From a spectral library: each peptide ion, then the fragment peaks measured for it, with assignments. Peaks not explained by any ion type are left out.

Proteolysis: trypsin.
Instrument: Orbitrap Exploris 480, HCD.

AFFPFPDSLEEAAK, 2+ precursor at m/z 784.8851
120.081,81[immonium F]  129.102,10[y1-H2O]  130.086,5[y1-NH3]
147.113,8[y1]  191.118,38[a2]  200.140,3[y2-H2O]
201.124,4[y2-NH3]  213.087,4[int PD]  217.134,52[int FP-CO]
218.150,5[y2]  219.113,40[b2]  245.129,30[int FP]
289.188,3[y3]  300.119,4[int PDS]  366.182,4[b3]
392.197,4[int FFP]  413.202,3[int PDSL]  418.229,6[y4]
457.208,2[int PFPD]  480.238,23[y9^2]  542.246,5[int PDSLE]
547.272,7[y5]  553.772,7[y10^2]  602.296,4[y11^2]
660.353,3[y6]  671.287,6[int PDSLEE]  675.832,7[y12^2]
747.388,15[y7]  862.413,8[y8]  941.452,4[y9-H2O]
959.467,100[y9]  1106.536,16[y10]  1203.588,42[y11]
Estimated probability: 99%

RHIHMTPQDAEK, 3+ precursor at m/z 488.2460
110.071,100[immonium H]  112.087,12[immonium R-NH3]  129.102,83[y1-H2O]
130.086,44[y1-NH3]  147.113,57[y1]  226.119,18[int PQ]
258.145,15[y2-H2O]  272.659,82[b4^2]  276.156,10[y2]
294.168,19[b2]  338.179,21[b5^2]  341.146,38[int PQD]
344.170,23[y6^2]  347.193,16[y3]  379.257,30[a3]
379.697,18[b6-H2O^2]  388.703,20[b6^2]  407.251,54[b3]
412.183,18[int PQDA]  442.193,7[int TPQD]  462.219,19[y4]
482.242,8[precursor-H2O^3]  516.316,11[a4]  541.224,15[int PQDAE]
544.310,76[b4]  549.767,10[b9-H2O^2]  558.772,29[b9^2]
573.253,8[y5-NH3]  590.277,9[y5]  647.357,8[a5]
669.321,8[y6-H2O]  675.350,13[b5]  687.330,86[y6]
748.405,8[a6]  758.388,14[b6-H2O]  776.398,23[b6]
788.378,25[y7]  919.420,15[y8]
Estimated probability: 99%

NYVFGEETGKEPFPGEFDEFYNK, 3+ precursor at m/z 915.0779
120.081,20[immonium F]  129.102,28[y1-H2O]  136.076,36[immonium Y]
147.113,8[y1]  155.081,5[int PG]  186.124,6[int GK]
187.071,5[int GE]  205.097,5[int FG]  217.134,8[int PF-CO]
244.129,4[y2-NH3]  245.129,4[int PF]  250.119,100[a2]
261.087,4[b2-NH3]  261.156,18[y2]  278.114,68[b2]
284.124,8[int PGE]  287.172,6[int TGK]  316.113,5[int GEE]
334.140,5[int FGE]  359.172,8[b3-H2O]  360.155,6[b3-NH3]
377.182,63[b3]  392.145,4[int EFD]  416.214,7[int ETGK]
424.219,14[y3]  431.192,5[int FPGE]  463.183,5[int FGEE]
546.218,12[int PGEFD]  571.287,12[y4]  623.275,19[y10^2]
675.257,6[int PGEFDE]  700.330,13[y5]  815.356,9[y6]
822.329,7[b7-NH3]  962.425,12[y7]  1091.465,5[y8]
1110.491,8[y19^2]  1148.488,12[y9]  1184.026,10[y20^2]
1228.520,6[y10-NH3]  1233.561,5[y21^2]  1245.541,52[y10]
1254.562,7[b11]  1392.609,4[y11]  1489.662,27[y12]
1618.704,5[y13]
Estimated probability: 99%

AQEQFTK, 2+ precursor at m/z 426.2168
120.081,20[immonium F]  129.102,100[y1-H2O]  130.086,33[y1-NH3]
147.113,57[y1]  172.108,8[a2]  183.077,38[b2-NH3]
200.103,34[b2]  230.151,11[y2-H2O]  248.161,37[y2]
381.694,20[y6-H2O^2]  387.165,7[int EQF-H2O]  395.229,38[y3]
405.177,11[int EQF]  505.276,7[y4-H2O]  506.263,13[y4-NH3]
523.289,12[y4]  634.320,26[y5-H2O]  652.330,64[y5]
763.362,49[y6-NH3]  780.390,7[y6]
Estimated probability: 99%

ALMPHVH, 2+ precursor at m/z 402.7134
110.071,24[immonium H]  156.077,30[y1]  157.133,100[a2]
185.128,49[b2]  237.135,29[y2-H2O]  245.132,19[y4^2]
255.146,38[y2]  310.651,3[y5^2]  334.188,25[int PHV]
366.160,11[int MPH]  392.204,26[y3]  465.227,12[int MPHV]
471.243,3[y4-H2O]  489.256,58[y4]  620.298,13[y5]
Estimated probability: 98%